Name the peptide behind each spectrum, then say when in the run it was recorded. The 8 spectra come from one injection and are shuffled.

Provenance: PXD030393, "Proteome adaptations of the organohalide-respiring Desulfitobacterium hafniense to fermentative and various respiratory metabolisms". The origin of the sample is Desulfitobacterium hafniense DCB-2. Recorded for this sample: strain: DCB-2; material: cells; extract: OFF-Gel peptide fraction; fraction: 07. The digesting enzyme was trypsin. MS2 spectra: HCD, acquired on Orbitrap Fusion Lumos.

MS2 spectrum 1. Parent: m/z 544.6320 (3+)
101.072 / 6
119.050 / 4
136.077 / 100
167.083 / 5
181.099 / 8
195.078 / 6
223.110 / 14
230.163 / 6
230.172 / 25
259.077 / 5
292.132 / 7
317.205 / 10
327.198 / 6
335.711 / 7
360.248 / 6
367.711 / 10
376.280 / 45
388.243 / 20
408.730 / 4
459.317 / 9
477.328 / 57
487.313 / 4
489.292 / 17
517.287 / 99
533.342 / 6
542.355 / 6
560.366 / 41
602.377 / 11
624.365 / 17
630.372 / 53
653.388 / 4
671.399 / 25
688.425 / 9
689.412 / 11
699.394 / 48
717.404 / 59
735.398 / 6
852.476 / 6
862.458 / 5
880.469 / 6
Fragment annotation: imm Q = 101.072, imm Y = 136.077, y2-H2O 2+ = 230.163, intact tag = 230.172, YQ internal = 292.132, b1 = 317.205, a2 = 360.248, y4-H2O 2+ = 367.711, y1 = 376.280, b2 = 388.243, y2-H2O = 459.317, y2 = 477.328, a3 = 489.292, b3 = 517.287, y3-CH4SO = 560.366, a4 = 602.377, y3 = 624.365, b4 = 630.372, y4-CH4SO = 688.425, a5 = 689.412, b5-H2O = 699.394, b5 = 717.404, y4-NH3 = 735.398, a6 = 852.476, b6-H2O = 862.458, b6 = 880.469
Top candidate: (+229.16)-SAELSYQM(+15.99)TK(+229.16)
Confidence: 0.99
Runners-up: -
Retention time: 66.2 min

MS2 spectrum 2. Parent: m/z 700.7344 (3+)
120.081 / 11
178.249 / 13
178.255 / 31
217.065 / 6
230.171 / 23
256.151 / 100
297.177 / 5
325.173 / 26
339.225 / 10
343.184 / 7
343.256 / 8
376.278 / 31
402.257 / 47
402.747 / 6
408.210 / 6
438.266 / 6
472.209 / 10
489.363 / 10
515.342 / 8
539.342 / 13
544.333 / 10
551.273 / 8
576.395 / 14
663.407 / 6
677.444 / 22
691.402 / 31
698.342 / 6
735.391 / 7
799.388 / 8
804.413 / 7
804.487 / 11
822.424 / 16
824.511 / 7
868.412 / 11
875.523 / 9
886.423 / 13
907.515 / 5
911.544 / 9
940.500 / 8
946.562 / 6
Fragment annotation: imm F = 120.081, intact tag = 230.171, b1 = 343.256, y1 = 376.278, y2 = 539.342, b3 = 544.333, a4 = 663.407, b4 = 691.402, b5 = 804.487, y5-NH3 = 822.424, b6 = 875.523, y6 = 940.500, b7 = 946.562
Top candidate: (+229.16)-ISNFIAATLTANDYK(+229.16)
Confidence: 0.99
Runners-up: -
Retention time: 118.6 min

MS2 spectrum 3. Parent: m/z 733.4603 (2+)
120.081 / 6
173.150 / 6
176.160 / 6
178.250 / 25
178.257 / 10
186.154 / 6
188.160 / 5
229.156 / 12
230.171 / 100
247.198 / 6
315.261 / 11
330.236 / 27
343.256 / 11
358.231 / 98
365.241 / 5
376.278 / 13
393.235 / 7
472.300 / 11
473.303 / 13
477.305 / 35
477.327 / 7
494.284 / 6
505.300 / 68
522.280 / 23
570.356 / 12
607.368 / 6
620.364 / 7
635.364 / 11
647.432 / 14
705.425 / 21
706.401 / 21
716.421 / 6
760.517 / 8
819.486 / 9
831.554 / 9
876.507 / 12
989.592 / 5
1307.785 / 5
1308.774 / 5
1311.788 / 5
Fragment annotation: intact tag = 230.171, a1 = 365.241, y1 = 376.278, b1 = 393.235, y2 = 477.327, a2 = 494.284, b2 = 522.280, a3 = 607.368, b3 = 635.364, y4 = 647.432, b4 = 706.401, y5 = 760.517, b5 = 819.486, y6 = 831.554, b6 = 876.507, b7 = 989.592
Top candidate: (+229.16)-YEIAIGITK(+229.16)
Confidence: 0.99
Runners-up: -
Retention time: 95.6 min

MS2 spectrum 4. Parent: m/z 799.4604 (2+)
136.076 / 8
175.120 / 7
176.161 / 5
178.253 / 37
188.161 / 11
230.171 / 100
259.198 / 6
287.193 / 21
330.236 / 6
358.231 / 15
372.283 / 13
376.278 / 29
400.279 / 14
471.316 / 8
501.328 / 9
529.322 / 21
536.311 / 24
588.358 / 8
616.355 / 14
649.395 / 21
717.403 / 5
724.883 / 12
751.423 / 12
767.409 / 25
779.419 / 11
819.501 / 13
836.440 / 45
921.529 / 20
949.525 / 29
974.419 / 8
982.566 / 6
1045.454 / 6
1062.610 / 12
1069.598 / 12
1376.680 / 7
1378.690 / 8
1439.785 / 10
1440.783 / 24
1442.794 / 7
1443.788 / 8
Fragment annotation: imm Y = 136.076, intact tag = 230.171, a1 = 259.198, b1 = 287.193, a2 = 372.283, y1 = 376.278, b2 = 400.279, a3 = 501.328, b3 = 529.322, y2 = 536.311, a4 = 588.358, b4 = 616.355, y3 = 649.395, a5 = 751.423, b5 = 779.419, y5 = 819.501, b6 = 836.440, a7 = 921.529, b7 = 949.525, y6 = 982.566, b8 = 1062.610, y7 = 1069.598
Top candidate: (+229.16)-GLESYGIIC(+57.02)K(+229.16)
Confidence: 0.99
Runners-up: -
Retention time: 90.1 min

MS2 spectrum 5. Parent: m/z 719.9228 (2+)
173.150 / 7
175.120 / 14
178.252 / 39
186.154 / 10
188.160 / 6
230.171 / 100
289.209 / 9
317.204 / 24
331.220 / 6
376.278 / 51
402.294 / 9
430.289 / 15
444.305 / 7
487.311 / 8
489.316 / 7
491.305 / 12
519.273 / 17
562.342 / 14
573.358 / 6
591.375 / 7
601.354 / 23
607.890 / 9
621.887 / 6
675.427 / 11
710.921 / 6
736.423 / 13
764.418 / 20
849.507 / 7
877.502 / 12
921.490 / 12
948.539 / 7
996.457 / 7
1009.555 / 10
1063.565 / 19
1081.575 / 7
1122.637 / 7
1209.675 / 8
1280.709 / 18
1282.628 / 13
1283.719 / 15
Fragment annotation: intact tag = 230.171, a1 = 289.209, b1 = 317.204, y1 = 376.278, a2 = 402.294, b2 = 430.289, b3 = 487.311, y2 = 491.305, y3 = 562.342, a4 = 573.358, b4 = 601.354, y4 = 675.427, parent-H2O 2+ = 710.921, a5 = 736.423, b5 = 764.418, a6 = 849.507, b6 = 877.502, b7 = 948.539, y7 = 1009.555, b8 = 1063.565, y8 = 1122.637
Top candidate: (+229.16)-SLGNYLADK(+229.16)
Confidence: 0.99
Runners-up: -
Retention time: 84.7 min

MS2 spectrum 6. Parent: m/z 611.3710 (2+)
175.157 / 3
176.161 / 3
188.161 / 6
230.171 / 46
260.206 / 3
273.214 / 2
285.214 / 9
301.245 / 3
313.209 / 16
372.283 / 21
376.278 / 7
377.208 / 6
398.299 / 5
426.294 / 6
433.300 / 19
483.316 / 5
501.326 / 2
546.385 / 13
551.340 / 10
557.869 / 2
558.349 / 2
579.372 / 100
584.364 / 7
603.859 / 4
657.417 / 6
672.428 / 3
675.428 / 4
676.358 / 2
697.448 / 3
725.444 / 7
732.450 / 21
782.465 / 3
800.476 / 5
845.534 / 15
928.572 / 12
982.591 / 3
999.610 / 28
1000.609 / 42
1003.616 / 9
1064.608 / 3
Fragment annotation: intact tag = 230.171, y1 = 376.278, b1 = 377.208, b2-CH4SO = 426.294, y2 = 433.300, b3-CH4SO = 483.316, y3 = 546.385, parent-CH4SO 2+ = 579.372, y4-H2O = 657.417, y4 = 675.428, b4 = 676.358, b5-CH4SO = 725.444, y5 = 732.450, b6-CH4SO = 782.465, y6 = 845.534
Top candidate: (+229.16)-M(+15.99)IGEIGK(+229.16)
Confidence: 0.99
Runners-up: -
Retention time: 71.7 min

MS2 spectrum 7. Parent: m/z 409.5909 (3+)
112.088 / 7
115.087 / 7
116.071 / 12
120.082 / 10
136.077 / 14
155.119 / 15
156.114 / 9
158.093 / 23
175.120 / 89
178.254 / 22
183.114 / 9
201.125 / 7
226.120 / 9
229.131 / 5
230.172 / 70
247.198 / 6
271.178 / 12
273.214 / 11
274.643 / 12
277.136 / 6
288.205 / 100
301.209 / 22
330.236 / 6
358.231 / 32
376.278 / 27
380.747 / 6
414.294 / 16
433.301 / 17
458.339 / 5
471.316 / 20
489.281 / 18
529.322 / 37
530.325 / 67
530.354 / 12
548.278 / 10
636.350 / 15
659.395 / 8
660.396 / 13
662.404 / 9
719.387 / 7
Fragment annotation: intact tag = 230.172, a1 = 330.236, b1 = 358.231, y1 = 376.278, y2 = 433.301, b2 = 471.316, y3 = 530.354, y4 = 659.395
Top candidate: (+229.16)-QLPEPGK(+229.16)
Confidence: 0.99
Runners-up: -
Retention time: 67.3 min

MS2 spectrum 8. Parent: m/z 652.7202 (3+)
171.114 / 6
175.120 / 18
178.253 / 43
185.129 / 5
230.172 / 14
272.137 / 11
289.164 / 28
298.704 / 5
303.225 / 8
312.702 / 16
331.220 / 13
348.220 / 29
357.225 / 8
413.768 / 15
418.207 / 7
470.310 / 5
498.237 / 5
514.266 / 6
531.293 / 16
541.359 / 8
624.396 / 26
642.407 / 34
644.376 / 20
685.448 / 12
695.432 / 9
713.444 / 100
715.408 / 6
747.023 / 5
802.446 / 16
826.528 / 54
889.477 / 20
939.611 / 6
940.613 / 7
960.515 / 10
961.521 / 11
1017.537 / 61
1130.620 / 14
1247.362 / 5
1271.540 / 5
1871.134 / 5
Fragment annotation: LG internal = 171.114, y1 = 175.120, AI internal = 185.129, intact tag = 230.172, y2-NH3 = 272.137, y2 = 289.164, a1 = 303.225, b1 = 331.220, y3 = 418.207, y4-NH3 = 514.266, y4 = 531.293, b3 = 541.359, b4-H2O = 624.396, b4 = 642.407, y5 = 644.376, a5 = 685.448, b5-H2O = 695.432, b5 = 713.444, y6 = 715.408, y7 = 802.446, b6 = 826.528, y8 = 889.477, b7 = 939.611, b7 13C = 940.613, y9 = 960.515, y9 13C = 961.521, y10 = 1017.537, y11 = 1130.620
Top candidate: (+229.16)-TPLTAILGASSALLENR
Confidence: 0.99
Runners-up: -
Retention time: 126.0 min